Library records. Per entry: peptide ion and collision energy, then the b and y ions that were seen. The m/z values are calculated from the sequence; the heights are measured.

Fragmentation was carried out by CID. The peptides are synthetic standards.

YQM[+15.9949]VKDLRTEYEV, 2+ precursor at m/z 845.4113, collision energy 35
292.129 15 "b2+"
410.192 5 "y3+"
439.165 20 "b3+"
538.233 40 "b4+"
576.298 10 "b9++"
640.282 20 "y5+"
666.328 5 "b5+"
699.850 40 "y11++"
722.350 30 "b11++"
763.880 15 "y12++"
781.355 60 "b6+"
786.872 90 "b12++"
796.384 45 "y6+"
894.439 5 "b7+"
909.468 100 "y7+"
1024.495 50 "y8+"
1050.540 10 "b8+"
1152.589 35 "y9+"
1251.658 25 "y10+"
1280.630 10 "b10+"
1398.693 10 "y11+"

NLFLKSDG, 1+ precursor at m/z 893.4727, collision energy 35
375.203 65 "b3+"
406.193 22 "y4+"
488.287 36 "b4+"
519.277 25 "y5+"
616.382 14 "b5+"
666.346 26 "y6+"
703.414 47 "b6+"
779.430 19 "y7+"
818.441 100 "b7+"

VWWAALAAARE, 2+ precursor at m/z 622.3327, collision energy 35
286.155 8 "b2+"
304.162 7 "y2+"
375.199 14 "y3+"
446.236 23 "y4+"
472.234 3 "b3+"
479.759 2 "y9++"
517.273 16 "y5+"
543.271 6 "b4+"
548.806 100 "b10++"
614.309 6 "b5+"
630.357 8 "y6+"
701.394 7 "y7+"
727.393 15 "b6+"
772.431 5 "y8+"
798.430 21 "b7+"
869.467 13 "b8+"
940.504 10 "b9+"
958.510 15 "y9+"
1096.605 16 "b10+"

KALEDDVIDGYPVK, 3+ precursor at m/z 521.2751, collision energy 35
336.664 2 "b6++"
339.676 14 "y6++"
343.234 11 "y3+"
386.198 19 "b7++"
396.219 72 "y7++"
442.266 48 "b4+"
445.753 3 "y8++"
500.253 29 "b9++"
503.266 3 "y9++"
506.297 7 "y4+"
528.764 1 "b10++"
557.293 2 "b5+"
563.319 30 "y5+"
610.296 11 "b11++"
658.822 2 "b12++"
672.320 21 "b6+"
678.346 98 "y6+"
708.356 7 "b13++"
771.388 100 "b7+"
791.430 24 "y7+"
884.472 9 "b8+"

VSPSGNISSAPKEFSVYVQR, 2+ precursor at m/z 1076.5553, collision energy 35
402.246 2 "y3+"
565.309 7 "y4+"
626.838 1 "y10++"
627.820 1 "b13++"
655.341 2 "b7+"
664.378 2 "y5+"
749.388 2 "y13++"
751.410 7 "y6+"
794.404 1 "b16++"
805.930 3 "y14++"
862.952 4 "y15++"
891.463 6 "y16++"
898.478 10 "y7+"
900.442 6 "b10+"
983.505 100 "y18++"
1027.521 17 "y8+"
1155.616 2 "y9+"
1252.668 56 "y10+"
1254.632 15 "b13+"
1323.706 12 "y11+"
1401.701 3 "b14+"
1410.738 11 "y12+"
1497.770 24 "y13+"
1587.801 2 "b16+"
1610.854 3 "y14+"

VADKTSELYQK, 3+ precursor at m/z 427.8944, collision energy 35
147.113 3 "y1+"
171.113 10 "b2+"
219.621 1 "y3++"
258.145 2 "b5++"
275.171 2 "y2+"
276.163 5 "y4++"
286.140 1 "b3+"
340.684 2 "y5++"
366.182 5 "b7++"
384.200 5 "y6++"
414.235 8 "b4+"
438.235 14 "y3+"
498.772 8 "y8++"
504.256 6 "b9++"
515.282 5 "b5+"
551.319 14 "y4+"
556.285 82 "y9++"
568.285 5 "b10++"
591.804 100 "y10++"
602.314 2 "b6+"
680.361 2 "y5+"
731.357 6 "b7+"
767.393 1 "y6+"
844.441 1 "b8+"
868.441 4 "y7+"

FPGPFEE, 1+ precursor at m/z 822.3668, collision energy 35
245.128 4 "b2+"
277.103 9 "y2+"
302.150 11 "b3+"
399.203 16 "b4+"
424.171 2 "y3+"
521.224 32 "y4+"
546.271 15 "b5+"
578.246 38 "y5+"
675.298 100 "y6+"

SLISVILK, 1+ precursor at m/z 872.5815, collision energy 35
260.197 5 "y2+"
314.207 13 "b3+"
373.281 67 "y3+"
401.239 15 "b4+"
472.349 36 "y4+"
500.308 79 "b5+"
559.381 41 "y5+"
613.392 100 "b6+"
672.465 28 "y6+"
726.476 23 "b7+"
785.549 5 "y7+"

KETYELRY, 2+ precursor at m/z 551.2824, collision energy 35
258.145 10 "b2+"
338.182 7 "y2+"
359.193 4 "b3+"
422.714 2 "y6++"
451.266 55 "y3+"
460.745 35 "b7++"
487.235 1 "y7++"
522.256 4 "b4+"
580.309 16 "y4+"
651.298 18 "b5+"
743.372 27 "y5+"
764.383 3 "b6+"
844.420 100 "y6+"
973.463 94 "y7+"

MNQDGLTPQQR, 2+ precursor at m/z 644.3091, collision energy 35
246.091 4 "b2+"
303.178 3 "y2+"
374.149 7 "b3+"
431.236 1 "y3+"
489.176 5 "b4+"
521.767 34 "y9++"
528.289 100 "y4+"
546.198 4 "b5+"
578.789 10 "y10++"
629.337 44 "y5+"
659.282 6 "b6+"
742.421 15 "y6+"
760.329 16 "b7+"
799.442 12 "y7+"
914.469 28 "y8+"
985.441 2 "b9+"
1042.528 5 "y9+"
1113.499 3 "b10+"

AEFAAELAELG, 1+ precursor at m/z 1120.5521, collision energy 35
619.272 1 "b6+"
732.356 9 "b7+"
803.393 11 "b8+"
932.436 48 "b9+"
1045.520 100 "b10+"